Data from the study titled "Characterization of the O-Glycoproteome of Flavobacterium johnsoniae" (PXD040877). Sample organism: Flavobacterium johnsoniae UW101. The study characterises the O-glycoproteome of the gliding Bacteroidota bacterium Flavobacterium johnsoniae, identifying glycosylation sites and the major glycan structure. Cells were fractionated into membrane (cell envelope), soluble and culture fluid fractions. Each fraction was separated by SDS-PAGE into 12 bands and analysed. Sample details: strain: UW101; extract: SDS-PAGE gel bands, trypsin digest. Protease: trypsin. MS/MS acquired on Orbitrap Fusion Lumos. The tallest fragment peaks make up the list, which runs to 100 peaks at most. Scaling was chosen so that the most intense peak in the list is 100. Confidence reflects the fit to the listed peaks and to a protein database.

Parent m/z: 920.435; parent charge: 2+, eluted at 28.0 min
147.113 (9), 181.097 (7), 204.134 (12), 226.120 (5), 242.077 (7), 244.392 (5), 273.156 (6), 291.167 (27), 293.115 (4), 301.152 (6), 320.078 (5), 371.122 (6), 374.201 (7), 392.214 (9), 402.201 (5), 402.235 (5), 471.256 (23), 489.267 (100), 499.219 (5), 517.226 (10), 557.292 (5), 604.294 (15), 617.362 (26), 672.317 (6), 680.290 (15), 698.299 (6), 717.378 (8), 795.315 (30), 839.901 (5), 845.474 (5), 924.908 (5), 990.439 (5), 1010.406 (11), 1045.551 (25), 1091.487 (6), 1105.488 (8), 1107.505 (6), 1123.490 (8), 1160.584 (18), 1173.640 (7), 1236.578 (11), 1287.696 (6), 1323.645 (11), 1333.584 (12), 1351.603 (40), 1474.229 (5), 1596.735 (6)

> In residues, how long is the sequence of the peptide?
Peptide length = 18 residues.

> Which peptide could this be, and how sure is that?
KDGSEYN[Deamidated]GGTILDPTSGK 0.99

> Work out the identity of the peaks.
147.11 y1, 204.13 y2, 226.12 b2-H2O, 273.16 a3, 291.17 y3, 293.12 EY internal, 301.15 b3, 374.20 y4-H2O, 392.21 y4, 471.26 y5-H2O, 489.27 y5, 499.22 b5-H2O, 517.23 b5, 604.29 y6, 680.29 b6, 717.38 y7, 795.32 b7, 1010.41 b10, 1045.55 y11, 1105.49 b11-H2O, 1123.49 b11, 1160.58 y12, 1236.58 b12, 1323.65 y13, 1333.58 b13-H2O, 1351.60 b13, 1596.74 y16

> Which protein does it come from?
DUF2147 domain-containing protein (Fjoh_3486, A5FE62), residues 89 to 106.